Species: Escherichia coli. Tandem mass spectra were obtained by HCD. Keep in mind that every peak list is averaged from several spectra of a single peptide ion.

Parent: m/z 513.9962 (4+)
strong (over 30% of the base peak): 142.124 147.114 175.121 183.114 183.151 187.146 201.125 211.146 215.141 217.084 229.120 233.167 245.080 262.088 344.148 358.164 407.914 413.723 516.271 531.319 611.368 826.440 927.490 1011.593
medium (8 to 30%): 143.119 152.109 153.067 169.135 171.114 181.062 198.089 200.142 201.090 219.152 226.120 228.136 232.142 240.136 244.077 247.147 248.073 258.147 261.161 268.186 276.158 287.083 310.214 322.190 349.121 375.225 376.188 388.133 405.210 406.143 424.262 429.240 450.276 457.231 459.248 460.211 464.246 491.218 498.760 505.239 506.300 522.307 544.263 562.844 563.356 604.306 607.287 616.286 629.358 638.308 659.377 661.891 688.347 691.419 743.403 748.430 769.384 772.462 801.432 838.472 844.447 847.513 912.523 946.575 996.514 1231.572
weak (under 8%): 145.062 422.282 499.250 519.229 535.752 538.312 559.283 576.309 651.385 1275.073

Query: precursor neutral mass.
Applying (m/z − 1.00728) × 4 yields 2051.956 Da.

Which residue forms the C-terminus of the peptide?
Arginine, R.

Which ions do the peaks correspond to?
y1 +R (175.121); y2 +F (322.190); y3 +H (459.248); y4 +G (516.271); y5 +I (629.358); y6 +N (743.403); y7 +T (844.447); b2 +ID (229.120); b3 +E (358.164); b4 +V (457.231); b5 +F (604.306); y4-NH3 (499.250); y7-H2O (826.440); y7-H2O^2 (413.723); a2 (201.125); a4 (429.240); a5 (576.309); int. IGS-H2O (240.136); int. IGS (258.147); int. DEV (344.148); int. EVF (376.188); int. FIGS (405.210); int. DEVF (491.218)

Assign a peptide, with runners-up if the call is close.
IDEVFIGSC(+57.02)M(+57.02)TNIGHFR (prob. 99%)

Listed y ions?
y1, y2, y3, y4, y5, y6 and y7.